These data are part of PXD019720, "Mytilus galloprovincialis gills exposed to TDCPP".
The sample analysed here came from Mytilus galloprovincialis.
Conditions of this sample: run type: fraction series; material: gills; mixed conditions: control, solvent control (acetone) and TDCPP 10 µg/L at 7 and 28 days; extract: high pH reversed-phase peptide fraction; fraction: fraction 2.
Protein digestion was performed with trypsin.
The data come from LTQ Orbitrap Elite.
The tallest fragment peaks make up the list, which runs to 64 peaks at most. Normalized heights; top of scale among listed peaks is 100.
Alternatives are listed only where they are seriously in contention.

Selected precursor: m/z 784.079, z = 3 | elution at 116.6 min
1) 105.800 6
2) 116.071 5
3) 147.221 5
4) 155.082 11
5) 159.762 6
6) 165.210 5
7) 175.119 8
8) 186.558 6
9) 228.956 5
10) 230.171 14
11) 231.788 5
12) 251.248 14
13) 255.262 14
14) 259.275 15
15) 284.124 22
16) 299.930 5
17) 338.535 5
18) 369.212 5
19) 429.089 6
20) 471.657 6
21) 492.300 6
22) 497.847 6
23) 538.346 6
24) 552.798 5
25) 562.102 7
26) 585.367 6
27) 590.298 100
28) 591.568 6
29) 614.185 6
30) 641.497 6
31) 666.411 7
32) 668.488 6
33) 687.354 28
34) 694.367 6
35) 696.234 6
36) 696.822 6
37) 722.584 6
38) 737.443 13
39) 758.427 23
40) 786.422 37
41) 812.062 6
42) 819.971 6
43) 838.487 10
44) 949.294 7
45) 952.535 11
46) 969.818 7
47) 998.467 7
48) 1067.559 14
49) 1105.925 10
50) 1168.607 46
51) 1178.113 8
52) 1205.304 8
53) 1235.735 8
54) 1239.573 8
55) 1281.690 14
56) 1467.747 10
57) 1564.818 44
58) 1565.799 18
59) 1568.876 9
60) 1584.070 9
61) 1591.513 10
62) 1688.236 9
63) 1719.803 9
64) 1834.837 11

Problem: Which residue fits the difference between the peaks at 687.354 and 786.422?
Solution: The distance between the peaks is 99.068, which fits the residue mass of valine (V), 99.068.

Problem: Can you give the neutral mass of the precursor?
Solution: 2349.215 Da, obtained as 3 × (m/z − 1.00728).

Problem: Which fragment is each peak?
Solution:
| m/z | ion |
|---|---|
| 155.082 | PG internal |
| 175.119 | y(1) |
| 230.171 | cleaved tag |
| 284.124 | PGE internal |
| 538.346 | y(4) |
| 590.298 | b(4) |
| 666.411 | y(5) |
| 687.354 | b(5) |
| 737.443 | y(6) |
| 758.427 | a(6) |
| 786.422 | b(6) |
| 838.487 | y(7) |
| 952.535 | y(8) |
| 1067.559 | y(9) |
| 1168.607 | y(10) |
| 1281.690 | y(11) |
| 1467.747 | y(13) |
| 1564.818 | y(14) |

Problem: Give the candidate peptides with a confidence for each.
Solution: [TMT6plex]-GTSDPVPGELTDNTAQHLIR
ID confidence: 99%

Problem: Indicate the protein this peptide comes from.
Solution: Deleted in lung and esophageal cancer protein 1 (MGAL_10B017190, A0A8B6CZ47), residues 538 to 557.

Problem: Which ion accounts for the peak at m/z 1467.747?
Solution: You are looking at y(13) at m/z 1467.747, which corresponds to the last 13 residues (GELTDNTAQHLIR), charge 1+.

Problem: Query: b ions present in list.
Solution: b4, b5 and b6.